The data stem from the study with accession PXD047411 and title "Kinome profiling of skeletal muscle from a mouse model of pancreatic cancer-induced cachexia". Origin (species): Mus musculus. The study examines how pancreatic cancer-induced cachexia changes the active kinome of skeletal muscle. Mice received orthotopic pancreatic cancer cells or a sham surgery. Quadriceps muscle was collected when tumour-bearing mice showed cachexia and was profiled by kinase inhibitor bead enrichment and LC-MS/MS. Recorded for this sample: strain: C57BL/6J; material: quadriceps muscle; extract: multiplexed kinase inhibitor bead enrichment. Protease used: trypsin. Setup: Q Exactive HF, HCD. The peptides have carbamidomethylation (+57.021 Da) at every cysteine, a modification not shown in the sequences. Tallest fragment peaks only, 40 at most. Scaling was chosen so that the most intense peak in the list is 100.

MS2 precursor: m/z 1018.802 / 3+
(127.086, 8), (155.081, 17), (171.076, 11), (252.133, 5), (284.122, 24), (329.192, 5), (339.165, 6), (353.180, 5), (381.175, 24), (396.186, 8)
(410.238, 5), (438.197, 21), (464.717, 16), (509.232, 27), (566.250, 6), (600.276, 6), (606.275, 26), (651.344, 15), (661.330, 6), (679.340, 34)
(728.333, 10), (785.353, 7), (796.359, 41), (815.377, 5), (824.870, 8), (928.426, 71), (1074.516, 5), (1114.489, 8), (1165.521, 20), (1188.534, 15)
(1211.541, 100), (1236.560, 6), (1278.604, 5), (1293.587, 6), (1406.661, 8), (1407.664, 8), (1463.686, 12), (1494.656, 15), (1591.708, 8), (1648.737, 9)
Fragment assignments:
329.192,y3
815.377,y9
928.426,y10
464.717,y10++
1114.489,y12
1211.541,y13
606.275,y13++
1494.656,y16
1591.708,y17
796.359,y17++
1648.737,y18
824.870,y18++
1188.534,y25++
679.340,b8
1074.516,b12
1278.604,b14
1406.661,b15
1463.686,b16
661.330,b8-H2O
651.344,a8
127.086,internal GP-CO
155.081,internal GP
171.076,internal P[+15.9949]G
252.133,internal GPP
284.122,internal PGE
339.165,internal PP[+15.9949]GA
381.175,internal P[+15.9949]GPP[+15.9949]
396.186,internal P[+15.9949]GPQ
438.197,internal P[+15.9949]GPP[+15.9949]G
509.232,internal P[+15.9949]GPP[+15.9949]GA
600.276,internal P[+15.9949]GPQGF
1407.664,b15 isotope
Proposed peptide: GLP[+15.9949]GPP[+15.9949]GAP[+15.9949]GPQGFQGPPGEPGEP[+15.9949]GGSGPMGPR 30%